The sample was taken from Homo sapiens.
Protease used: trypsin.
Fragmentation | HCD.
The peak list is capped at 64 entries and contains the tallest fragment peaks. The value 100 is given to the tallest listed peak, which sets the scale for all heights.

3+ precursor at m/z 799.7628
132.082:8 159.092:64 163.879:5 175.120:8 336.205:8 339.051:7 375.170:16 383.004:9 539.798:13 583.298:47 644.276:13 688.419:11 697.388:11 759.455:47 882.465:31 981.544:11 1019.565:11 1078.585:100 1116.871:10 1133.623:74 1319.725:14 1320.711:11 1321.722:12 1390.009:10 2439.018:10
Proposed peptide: YLRAALAPYNWPVWLGVHDR (fairly confident)
PTMs: none | Formula: C115H165N31O26 | Theoretical neutral mass: 2396.2542 Da | Share of listed intensity explained: 77% | Backbone bonds with an ion: 9 of 19 | Taxon: Homo sapiens | Order not shown by the fragments: Y1-L6, P8-Y9, W14-L15, G16-D19
Peak labels: 159.092 (immonium W) | 175.120 (y1) | 375.170 (internal PYN) | 539.798 (y9 2+) | 583.298 (y5) | 688.419 (b6) | 759.455 (b7) | 882.465 (y7) | 981.544 (y8) | 1019.565 (b9) | 1078.585 (y9) | 1133.623 (b10)